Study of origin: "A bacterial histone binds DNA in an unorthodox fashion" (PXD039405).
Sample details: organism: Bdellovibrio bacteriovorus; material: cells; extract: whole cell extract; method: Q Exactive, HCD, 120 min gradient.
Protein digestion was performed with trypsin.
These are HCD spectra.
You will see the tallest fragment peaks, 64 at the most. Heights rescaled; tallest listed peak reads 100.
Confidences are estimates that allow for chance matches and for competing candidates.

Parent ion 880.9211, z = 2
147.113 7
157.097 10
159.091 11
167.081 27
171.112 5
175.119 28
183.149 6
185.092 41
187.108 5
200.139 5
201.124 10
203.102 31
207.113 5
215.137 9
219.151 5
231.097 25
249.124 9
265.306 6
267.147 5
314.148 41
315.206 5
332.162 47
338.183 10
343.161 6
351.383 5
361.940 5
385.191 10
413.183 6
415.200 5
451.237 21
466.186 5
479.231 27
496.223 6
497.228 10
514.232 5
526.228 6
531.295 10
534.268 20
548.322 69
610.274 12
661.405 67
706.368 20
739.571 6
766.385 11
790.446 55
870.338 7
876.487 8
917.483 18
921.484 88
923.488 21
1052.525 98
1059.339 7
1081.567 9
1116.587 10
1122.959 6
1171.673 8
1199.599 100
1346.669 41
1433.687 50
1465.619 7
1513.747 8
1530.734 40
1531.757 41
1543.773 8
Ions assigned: y9 at 1199.599 | y8 at 1052.525 | y7 at 921.484 | y4 at 548.322 | y5 at 661.405 | y6 at 790.446 | y11 at 1433.687 | internal PSF at 332.162 | internal PS at 185.092 | y10 at 1346.669 | internal PSF-H2O at 314.148 | y12 at 1530.734 | a2 at 203.102 | y1 at 175.119 | internal PSFF at 479.231 | internal PS-H2O at 167.081 | b2 at 231.097 | internal PSFFM at 610.274 | internal PS-CO at 157.097 | y4-NH3 at 531.295 | y2 at 338.183
Peptide matches: {"TEPSFFMMELPIYR": "99%"}
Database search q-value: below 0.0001
Protein match: Ferrous iron transporter B (B9G79_09750, A0A1Z3N8N9)
Organism: Bdellovibrio bacteriovorus
Observed mass: 1759.828 Da
Stretches of unproven order: T1-E2, P11-I12